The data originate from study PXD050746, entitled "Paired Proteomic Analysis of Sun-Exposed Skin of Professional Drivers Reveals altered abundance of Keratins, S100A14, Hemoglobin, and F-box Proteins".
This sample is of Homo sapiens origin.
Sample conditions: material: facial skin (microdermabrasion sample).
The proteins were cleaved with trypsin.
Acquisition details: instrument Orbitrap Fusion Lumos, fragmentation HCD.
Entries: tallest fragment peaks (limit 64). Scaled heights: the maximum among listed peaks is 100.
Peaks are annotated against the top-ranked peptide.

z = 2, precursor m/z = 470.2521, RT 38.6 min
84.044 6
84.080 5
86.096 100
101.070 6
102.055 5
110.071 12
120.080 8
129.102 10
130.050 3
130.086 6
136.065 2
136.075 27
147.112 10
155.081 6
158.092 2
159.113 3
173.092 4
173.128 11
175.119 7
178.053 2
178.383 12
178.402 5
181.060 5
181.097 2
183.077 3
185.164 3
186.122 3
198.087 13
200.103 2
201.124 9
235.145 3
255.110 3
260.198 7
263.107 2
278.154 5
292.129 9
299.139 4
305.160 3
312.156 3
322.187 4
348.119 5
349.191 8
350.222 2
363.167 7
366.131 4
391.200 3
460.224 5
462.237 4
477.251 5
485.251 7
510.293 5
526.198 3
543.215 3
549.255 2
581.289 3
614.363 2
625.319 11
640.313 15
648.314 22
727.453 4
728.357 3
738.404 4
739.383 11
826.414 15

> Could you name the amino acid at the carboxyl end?
K, that is, lysine.

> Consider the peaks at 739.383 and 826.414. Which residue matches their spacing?
A gap of 87.031 fits serine (S), residue mass 87.032.

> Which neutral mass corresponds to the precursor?
Mass (neutral) 938.490 Da, computed as (m/z − 1.00728) × 2.

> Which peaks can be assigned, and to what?
immonium Q-17 = 84.044, immonium K-17 = 84.080, immonium L/I = 86.096, immonium Q = 101.070, y1-18 = 129.102, y1-17 = 130.086, immonium Y = 136.075, y1 = 147.112, a2 = 173.128, internal QA = 200.103, b2 = 201.124, y2 = 278.154, internal YQ = 292.129, y3 = 349.191, internal YQA = 363.167, internal VYQ = 391.200, y4-17 = 460.224, internal VYQA = 462.237, y4 = 477.251, y5 = 640.313, y6 = 739.383, y7 = 826.414

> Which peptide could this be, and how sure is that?
LSVYQAMK
ID confidence: 99%
Not ruled out: none in contention

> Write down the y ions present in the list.
y1, y2, y3, y4, y5, y6 and y7.

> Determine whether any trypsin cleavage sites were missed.
None present.

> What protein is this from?
Plectin (PLEC, Q15149), residues 4084 to 4091.

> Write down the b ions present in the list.
b2.